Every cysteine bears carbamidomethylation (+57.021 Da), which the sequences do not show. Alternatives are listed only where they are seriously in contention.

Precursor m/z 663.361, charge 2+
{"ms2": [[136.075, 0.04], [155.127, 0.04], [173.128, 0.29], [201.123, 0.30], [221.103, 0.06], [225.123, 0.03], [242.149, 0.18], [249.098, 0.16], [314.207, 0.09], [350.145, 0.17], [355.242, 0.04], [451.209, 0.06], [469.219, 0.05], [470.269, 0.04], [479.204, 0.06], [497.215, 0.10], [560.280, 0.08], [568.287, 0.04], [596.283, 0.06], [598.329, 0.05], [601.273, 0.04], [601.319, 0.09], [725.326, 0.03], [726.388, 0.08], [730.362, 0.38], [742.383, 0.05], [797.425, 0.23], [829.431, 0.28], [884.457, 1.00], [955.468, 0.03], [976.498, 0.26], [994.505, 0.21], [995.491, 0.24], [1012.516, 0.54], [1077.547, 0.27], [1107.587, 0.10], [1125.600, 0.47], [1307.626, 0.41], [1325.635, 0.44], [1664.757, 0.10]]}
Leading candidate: SIIQSAQQDSIK(+8.01) (high, 99%)
Modified residues: a heavy SILAC label on K12 | Intensity explained: 54% | Bonds covered: 9 of 11 | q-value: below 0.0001 | Organism: Homo sapiens | Measured neutral mass: 1324.707 Da | Order not fixed by the main ion series: S1-I2, S10-I11
Annotated peaks: y1 (155.13); y3 (355.24); y4 (470.27); y5 (598.33); y6 (726.39); y7 (797.43); y8 (884.46); y9 (1012.52); y10 (1125.60); b2 (201.12); b3 (314.21); y9-H2O (994.51); y9-NH3 (995.49); y10-H2O (1107.59); a2 (173.13); internal-IQ (242.15)

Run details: Material from Homo sapiens was analysed. The sample: strain: Jurkat T cells with heavy-labelled Raji B cells; material: PD-1-OST affinity-purified complexes from cell lysate; extract: Strep-Tactin affinity purification. Peptides were produced with trypsin as the protease. The mass spectrometer used for acquisition was Orbitrap Fusion Lumos. Processing: isotope clusters collapsed and converted to charge 1; other peaks left as measured.